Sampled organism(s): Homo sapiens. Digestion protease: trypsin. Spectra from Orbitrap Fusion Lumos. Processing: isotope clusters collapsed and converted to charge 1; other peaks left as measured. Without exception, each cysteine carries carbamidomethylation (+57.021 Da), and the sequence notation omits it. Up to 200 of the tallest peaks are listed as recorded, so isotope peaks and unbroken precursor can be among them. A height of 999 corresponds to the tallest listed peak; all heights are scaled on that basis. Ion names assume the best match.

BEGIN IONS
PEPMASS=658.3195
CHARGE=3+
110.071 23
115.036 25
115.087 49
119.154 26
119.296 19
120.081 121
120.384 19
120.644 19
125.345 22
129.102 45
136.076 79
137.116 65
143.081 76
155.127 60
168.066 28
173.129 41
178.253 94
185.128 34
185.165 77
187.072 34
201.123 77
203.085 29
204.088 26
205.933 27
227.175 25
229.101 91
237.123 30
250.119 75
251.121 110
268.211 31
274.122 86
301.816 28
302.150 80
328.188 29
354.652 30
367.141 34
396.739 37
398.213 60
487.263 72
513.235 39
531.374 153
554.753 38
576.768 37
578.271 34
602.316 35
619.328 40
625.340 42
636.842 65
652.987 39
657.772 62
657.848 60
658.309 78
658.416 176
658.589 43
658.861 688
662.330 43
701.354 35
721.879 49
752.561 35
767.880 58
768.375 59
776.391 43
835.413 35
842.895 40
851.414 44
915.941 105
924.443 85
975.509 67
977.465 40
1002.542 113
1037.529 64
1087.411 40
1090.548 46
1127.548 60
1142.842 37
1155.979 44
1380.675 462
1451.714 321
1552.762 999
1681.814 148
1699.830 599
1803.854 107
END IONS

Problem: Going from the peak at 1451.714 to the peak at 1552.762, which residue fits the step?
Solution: The observed gap, 101.048, agrees with the residue mass of threonine (T), 101.048.

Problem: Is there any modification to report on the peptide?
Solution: Yes - a heavy SILAC label on K18.

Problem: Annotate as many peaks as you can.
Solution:
  155.127 y(1)
  398.213 y(3)
  625.340 y(5)
  975.509 y(8)
  662.330 y(11)++
  1380.675 y(12)
  1451.714 y(13)
  1552.762 y(14)
  1699.830 y(15)
  915.941 y(16)++
  143.081 b(2)
  274.122 b(3)
  137.116 y(1)-H2O
  767.880 y(14)-H2O++
  1681.814 y(15)-H2O
  115.087 a(2)
  203.085 internal AM
  110.071 immonium H
  120.081 immonium F
  768.375 y(14)-H2O++ isotope

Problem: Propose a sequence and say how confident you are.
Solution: AAMFTAGSNFNHVVQNEK(+8.01), probability 0.99

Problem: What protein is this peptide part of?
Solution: Protein-S-isoprenylcysteine O-methyltransferase (ICMT, O60725), residues 176 to 193.